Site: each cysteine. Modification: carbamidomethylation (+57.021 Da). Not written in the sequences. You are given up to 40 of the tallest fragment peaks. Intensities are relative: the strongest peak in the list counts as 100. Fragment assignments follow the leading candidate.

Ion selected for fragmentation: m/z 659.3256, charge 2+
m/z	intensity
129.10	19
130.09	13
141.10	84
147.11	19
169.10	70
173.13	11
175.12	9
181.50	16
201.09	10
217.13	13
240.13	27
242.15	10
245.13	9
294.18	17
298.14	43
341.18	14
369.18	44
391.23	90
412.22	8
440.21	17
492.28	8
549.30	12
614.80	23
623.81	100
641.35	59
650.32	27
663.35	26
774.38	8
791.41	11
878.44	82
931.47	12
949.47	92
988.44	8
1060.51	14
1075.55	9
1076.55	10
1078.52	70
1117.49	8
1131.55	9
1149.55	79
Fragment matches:
  147.11 y1
  294.18 y2
  391.23 y3
  492.28 y4
  549.30 y5
  663.35 y6
  791.41 y7
  878.44 y8
  949.47 y9
  1078.52 y10
  1149.55 y11
  623.81 y12^2+
  169.10 b2
  240.13 b3
  369.18 b4
  440.21 b5
  129.10 y1-H2O
  130.09 y1-NH3
  774.38 y7-NH3
  931.47 y9-H2O
  1060.51 y10-H2O
  1131.55 y11-H2O
  614.80 y12-H2O^2+
  141.10 a2
  341.18 a4
  412.22 a5
  650.32 parent-H2O^2+
  201.09 AE internal
  217.13 PF-CO internal
  245.13 PF internal
  298.14 PAE internal
Candidate sequences:
- APAEASQNGTPFK (99%)
Modifications: none; Error: +0.4 ppm; Backbone bonds with an ion: 12 of 12; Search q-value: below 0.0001; Order not fixed by the main ion series: none

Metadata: Source species: Lathyrus oleraceus. Conditions of this sample: material: chloroplast membrane fraction; extract: sucrose gradient membrane fraction, in-gel tryptic digest. The peptides come from proteins digested with trypsin. Which instrument? Orbitrap Eclipse.